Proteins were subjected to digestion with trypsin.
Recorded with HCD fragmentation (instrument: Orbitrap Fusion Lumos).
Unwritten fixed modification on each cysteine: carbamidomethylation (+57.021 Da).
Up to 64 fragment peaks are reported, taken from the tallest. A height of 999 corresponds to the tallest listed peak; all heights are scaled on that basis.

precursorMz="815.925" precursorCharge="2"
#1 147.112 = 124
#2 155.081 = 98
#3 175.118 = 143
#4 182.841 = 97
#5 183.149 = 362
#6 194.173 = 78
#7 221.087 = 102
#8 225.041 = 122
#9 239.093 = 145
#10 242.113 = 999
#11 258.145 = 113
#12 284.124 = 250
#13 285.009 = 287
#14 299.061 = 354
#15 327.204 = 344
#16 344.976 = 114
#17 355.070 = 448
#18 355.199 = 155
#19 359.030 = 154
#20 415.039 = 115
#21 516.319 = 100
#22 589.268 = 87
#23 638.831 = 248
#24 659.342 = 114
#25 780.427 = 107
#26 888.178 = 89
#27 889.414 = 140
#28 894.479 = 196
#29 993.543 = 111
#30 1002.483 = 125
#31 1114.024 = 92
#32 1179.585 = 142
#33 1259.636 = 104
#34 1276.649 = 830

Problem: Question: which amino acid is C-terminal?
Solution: K = lysine.

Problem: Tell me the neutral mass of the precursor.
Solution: The expression (m/z − 1.00728) × 2 evaluates to 1629.835 Da.

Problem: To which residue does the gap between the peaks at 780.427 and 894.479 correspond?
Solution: Gap 114.052: asparagine (N), residue mass 114.043.

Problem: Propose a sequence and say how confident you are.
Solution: SGPLPGEVNTYQIQK
Conf.: firm

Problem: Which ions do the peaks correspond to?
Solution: 147.112 (y1), 155.081 (int. GP), 242.113 (b3), 258.145 (y2-NH3), 284.124 (int. PGE), 327.204 (a4), 355.199 (b4), 516.319 (y4), 638.831 (y11++), 780.427 (y6), 894.479 (y7), 993.543 (y8), 1179.585 (y10), 1259.636 (y11-NH3), 1276.649 (y11)